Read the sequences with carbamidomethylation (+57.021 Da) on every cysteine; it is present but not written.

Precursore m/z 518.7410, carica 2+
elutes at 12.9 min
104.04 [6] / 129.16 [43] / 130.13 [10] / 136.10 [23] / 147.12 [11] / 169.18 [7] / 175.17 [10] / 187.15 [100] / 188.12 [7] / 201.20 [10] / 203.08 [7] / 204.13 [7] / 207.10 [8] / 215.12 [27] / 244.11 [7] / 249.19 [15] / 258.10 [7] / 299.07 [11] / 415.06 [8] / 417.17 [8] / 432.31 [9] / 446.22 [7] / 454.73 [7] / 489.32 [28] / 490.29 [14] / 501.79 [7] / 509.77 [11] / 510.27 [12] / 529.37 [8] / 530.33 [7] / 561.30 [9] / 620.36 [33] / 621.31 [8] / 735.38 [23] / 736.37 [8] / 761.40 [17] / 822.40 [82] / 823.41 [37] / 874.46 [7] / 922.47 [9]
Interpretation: DVSDMGGSLR [0.99]
PTMs: none | Formula: C40H69N13O17S | Calculated monoisotopic mass: 1035.4655 Da | Mass error: +1.9 ppm | Matched intensity: 58% | Protein: CTP synthase (pyrG, A9A2A4) | Residues: 425-434 | Protein's organism: Nitrosopumilus maritimus
Labelled peaks: 175.17 is y1 +R | 432.31 is y4 +GSL | 489.32 is y5 +G | 620.36 is y6 +M | 735.38 is y7 +D | 822.40 is y8 +S | 215.12 is b2 +DV | 417.17 is b4 +SD | 187.15 is a2 | 509.77 is precursor-H2O++ | 104.04 is imm(M) | 621.31 is y6 iso1 | 736.37 is y7 iso1 | 823.41 is y8 iso1

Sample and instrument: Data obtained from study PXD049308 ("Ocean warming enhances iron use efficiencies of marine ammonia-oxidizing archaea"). The sample was sourced from Nitrosopumilus maritimus SCM1. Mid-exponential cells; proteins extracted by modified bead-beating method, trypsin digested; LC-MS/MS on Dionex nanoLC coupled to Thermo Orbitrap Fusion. The sample: strain: SCM1; material: whole cells; medium: trace metal clean medium with 1 mM ammonia. Digestion enzyme: trypsin. MS instrument: Orbitrap Fusion. Fragments were measured at unit resolution, so match them within 0.5 m/z.